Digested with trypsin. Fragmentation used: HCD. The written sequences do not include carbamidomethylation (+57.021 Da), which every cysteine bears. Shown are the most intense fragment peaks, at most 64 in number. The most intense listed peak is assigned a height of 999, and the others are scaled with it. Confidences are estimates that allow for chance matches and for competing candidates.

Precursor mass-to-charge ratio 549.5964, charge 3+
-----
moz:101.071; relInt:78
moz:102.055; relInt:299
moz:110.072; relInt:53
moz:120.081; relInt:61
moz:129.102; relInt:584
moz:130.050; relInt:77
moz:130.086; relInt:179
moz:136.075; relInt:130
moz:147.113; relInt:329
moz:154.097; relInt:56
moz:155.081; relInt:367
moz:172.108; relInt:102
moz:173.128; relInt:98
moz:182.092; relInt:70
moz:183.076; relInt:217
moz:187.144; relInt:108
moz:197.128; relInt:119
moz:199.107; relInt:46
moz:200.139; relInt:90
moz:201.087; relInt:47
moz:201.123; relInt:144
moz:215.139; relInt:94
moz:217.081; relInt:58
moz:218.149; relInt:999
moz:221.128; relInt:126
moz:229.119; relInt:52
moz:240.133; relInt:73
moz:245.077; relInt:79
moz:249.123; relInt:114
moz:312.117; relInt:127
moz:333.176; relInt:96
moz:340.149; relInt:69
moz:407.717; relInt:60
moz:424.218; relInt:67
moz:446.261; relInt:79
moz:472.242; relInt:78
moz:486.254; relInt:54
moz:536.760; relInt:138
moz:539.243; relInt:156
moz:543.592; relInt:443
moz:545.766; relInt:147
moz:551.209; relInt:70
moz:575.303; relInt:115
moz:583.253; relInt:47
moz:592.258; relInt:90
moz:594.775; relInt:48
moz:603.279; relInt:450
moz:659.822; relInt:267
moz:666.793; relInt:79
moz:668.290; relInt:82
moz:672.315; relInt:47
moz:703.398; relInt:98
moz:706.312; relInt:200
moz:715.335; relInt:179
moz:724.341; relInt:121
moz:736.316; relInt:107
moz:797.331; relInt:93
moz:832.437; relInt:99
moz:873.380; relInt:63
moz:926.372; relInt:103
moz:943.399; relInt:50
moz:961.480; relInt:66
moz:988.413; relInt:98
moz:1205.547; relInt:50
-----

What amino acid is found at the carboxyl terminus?
K = lysine.

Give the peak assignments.
147.113 y1 +K | 218.149 y2 +A | 333.176 y3 +D | 446.261 y4 +I | 575.303 y5 +E | 703.398 y6 +K | 832.437 y7 +E | 961.480 y8 +E | 545.766 y9^2+ +E | 1205.547 y10 +D | 603.279 y10^2+ | 659.822 y11^2+ +L | 724.341 y12^2+ +E | 129.102 y1-18 | 130.086 y1-17 | 200.139 y2-18 | 201.123 y2-17 | 407.717 y7-18^2+ | 472.242 y8-18^2+ | 536.760 y9-18^2+ | 715.335 y12-18^2+ | 182.092 b2-18 | 183.076 b2-17 | 312.117 b3-17 | 424.218 b4-18 | 539.243 b5-18 | 668.290 b6-18 | 797.331 b7-18 | 926.372 b8-18 | 592.258 b10-18^2+ | 706.312 b12-18^2+ | 101.071 a1 | 172.108 a2 | 543.592 prec-18^3+ | 201.087 AE internal | 217.081 DE-28 internal | 229.119 LD internal | 245.077 DE internal | 486.254 KEID internal | 102.055 immonium E

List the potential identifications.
{"QAELDEEEKEIDAK": 0.99}

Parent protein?
Protein bassoon (BSN, Q9UPA5), residues 2962 to 2975; number of other genes with the same peptide: 1.

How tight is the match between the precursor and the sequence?
Referenced to the computed m/z of 549.5967, the error is -0.5 ppm.

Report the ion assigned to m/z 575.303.
Assignment for m/z 575.303: y5, i.e. the last 5 residues (EIDAK), charge 1+.